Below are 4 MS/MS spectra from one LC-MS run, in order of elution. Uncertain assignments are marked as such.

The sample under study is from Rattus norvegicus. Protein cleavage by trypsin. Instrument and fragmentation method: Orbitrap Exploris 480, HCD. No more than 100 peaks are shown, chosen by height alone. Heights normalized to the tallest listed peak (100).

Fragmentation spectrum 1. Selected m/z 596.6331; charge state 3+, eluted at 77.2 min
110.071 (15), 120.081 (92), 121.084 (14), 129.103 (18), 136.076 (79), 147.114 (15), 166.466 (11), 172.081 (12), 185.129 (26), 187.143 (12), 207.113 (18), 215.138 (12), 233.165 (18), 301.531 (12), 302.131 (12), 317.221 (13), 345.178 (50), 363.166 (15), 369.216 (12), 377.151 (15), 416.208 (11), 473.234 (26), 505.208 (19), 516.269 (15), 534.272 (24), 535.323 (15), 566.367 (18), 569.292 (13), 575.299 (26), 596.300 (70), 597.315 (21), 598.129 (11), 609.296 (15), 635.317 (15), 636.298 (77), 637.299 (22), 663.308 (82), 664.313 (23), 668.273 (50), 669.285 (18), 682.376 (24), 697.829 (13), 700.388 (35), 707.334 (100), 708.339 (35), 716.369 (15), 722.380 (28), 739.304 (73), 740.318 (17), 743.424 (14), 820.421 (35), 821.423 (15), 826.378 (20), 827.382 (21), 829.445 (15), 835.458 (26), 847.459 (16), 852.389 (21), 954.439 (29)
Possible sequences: unidentified
Precursor neutral mass: 1786.877 Da

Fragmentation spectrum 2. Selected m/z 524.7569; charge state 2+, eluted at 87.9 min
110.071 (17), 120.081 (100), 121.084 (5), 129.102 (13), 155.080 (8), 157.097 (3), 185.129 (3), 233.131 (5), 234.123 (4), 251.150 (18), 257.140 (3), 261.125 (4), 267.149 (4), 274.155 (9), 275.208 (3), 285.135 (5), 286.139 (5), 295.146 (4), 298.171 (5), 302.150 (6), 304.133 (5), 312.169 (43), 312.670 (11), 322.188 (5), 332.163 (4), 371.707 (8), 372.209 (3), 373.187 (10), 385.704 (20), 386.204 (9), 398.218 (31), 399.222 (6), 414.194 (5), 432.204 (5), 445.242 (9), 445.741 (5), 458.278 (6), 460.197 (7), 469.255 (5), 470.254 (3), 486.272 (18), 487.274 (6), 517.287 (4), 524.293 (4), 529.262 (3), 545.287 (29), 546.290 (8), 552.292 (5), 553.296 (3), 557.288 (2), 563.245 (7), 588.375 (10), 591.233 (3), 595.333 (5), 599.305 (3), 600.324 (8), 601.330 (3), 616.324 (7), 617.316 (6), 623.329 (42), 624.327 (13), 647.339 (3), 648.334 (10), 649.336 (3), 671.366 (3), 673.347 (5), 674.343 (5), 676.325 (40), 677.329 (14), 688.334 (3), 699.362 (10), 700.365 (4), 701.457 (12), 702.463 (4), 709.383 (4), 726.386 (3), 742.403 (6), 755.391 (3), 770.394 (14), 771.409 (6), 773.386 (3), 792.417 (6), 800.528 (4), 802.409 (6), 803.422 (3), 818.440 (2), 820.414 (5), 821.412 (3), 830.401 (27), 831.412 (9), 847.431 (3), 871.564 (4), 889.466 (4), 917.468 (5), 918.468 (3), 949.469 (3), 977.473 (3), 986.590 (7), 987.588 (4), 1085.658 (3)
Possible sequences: no reliable match
Precursor neutral mass: 1047.499 Da

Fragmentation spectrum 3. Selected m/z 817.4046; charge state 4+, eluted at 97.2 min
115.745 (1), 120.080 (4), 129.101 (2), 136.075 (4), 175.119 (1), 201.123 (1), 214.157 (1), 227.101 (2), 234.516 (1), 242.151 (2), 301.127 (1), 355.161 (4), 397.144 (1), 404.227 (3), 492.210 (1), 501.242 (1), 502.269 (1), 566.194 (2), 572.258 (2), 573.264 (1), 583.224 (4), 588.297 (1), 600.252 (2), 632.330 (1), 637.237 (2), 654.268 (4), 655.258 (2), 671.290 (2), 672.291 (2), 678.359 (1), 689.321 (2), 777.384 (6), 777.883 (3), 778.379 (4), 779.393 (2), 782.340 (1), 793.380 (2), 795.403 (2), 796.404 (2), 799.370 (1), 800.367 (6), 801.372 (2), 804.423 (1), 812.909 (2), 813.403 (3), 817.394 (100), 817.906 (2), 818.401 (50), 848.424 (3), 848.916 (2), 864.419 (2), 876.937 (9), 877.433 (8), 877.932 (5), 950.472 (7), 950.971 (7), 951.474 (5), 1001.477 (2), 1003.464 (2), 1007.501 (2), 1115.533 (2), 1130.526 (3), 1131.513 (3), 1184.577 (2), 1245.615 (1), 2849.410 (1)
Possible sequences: unknown
Precursor neutral mass: 3265.589 Da

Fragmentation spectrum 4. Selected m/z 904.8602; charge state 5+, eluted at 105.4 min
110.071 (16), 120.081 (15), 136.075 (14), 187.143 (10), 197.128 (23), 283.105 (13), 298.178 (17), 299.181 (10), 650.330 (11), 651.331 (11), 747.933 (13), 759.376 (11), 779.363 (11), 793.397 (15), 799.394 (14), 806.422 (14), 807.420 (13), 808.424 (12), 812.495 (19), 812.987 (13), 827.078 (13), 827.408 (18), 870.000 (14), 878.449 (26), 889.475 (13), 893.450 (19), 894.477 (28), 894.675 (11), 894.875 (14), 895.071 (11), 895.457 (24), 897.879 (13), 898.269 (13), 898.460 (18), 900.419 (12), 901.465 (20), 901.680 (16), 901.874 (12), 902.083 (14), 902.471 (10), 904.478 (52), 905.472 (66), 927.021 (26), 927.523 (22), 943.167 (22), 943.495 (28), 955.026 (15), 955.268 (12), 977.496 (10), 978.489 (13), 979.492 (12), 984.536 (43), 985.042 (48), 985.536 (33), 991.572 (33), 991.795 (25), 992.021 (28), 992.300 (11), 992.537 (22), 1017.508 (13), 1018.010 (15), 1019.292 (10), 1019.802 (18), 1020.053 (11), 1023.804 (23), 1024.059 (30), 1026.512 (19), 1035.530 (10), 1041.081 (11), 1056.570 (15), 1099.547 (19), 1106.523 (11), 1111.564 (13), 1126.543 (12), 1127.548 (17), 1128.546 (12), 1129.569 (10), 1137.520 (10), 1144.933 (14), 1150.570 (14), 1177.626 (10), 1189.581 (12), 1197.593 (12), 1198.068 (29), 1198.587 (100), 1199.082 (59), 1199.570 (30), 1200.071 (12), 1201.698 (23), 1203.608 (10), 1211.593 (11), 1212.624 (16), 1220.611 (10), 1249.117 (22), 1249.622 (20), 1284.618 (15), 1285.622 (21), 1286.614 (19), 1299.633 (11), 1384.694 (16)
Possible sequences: none found
Precursor neutral mass: 4519.265 Da